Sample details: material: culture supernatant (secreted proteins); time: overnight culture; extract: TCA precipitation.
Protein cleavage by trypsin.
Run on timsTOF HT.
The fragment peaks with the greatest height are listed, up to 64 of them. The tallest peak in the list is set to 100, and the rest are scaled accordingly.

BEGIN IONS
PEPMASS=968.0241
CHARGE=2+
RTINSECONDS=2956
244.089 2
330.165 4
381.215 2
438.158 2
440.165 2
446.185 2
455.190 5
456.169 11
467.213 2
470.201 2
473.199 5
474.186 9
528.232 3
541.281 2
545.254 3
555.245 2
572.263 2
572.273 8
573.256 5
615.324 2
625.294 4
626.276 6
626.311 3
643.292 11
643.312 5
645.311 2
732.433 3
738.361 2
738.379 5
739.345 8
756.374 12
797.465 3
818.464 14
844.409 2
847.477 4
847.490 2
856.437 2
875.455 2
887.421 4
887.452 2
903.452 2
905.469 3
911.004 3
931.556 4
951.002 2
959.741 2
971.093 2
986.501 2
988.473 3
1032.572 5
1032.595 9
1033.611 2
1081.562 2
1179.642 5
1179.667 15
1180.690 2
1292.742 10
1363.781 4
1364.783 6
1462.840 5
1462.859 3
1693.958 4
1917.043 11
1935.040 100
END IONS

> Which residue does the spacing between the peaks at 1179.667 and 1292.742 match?
Difference 113.075, in line with leucine or isoleucine (L/I) (residue mass 113.084).

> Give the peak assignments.
818.464 y7
931.556 y8
1032.595 y9
1179.667 y10
1292.742 y11
1363.781 y12
1462.859 y13
911.004 y16^2
473.199 b4
572.263 b5
643.312 b6
756.374 b7
903.452 b8
455.190 b4-18
456.169 b4-17
555.245 b5-17
625.294 b6-18
626.276 b6-17
738.379 b7-18
986.501 b9-18
1935.040 precursor
330.165 internal TEV

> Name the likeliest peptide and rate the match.
* NQTEVALFTLTAEEIKK - 99%

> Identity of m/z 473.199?
m/z 473.199 is assigned as b4, that is, the first 4 residues (NQTE), charge 1+.

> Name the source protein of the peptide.
Triosephosphate isomerase (tpiA, A0A3M7L7U7), residues 146 to 162.

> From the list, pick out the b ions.
b4, b5, b6, b7 and b8.

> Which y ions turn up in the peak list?
y7, y8, y9, y10, y11, y12, y13 and y16.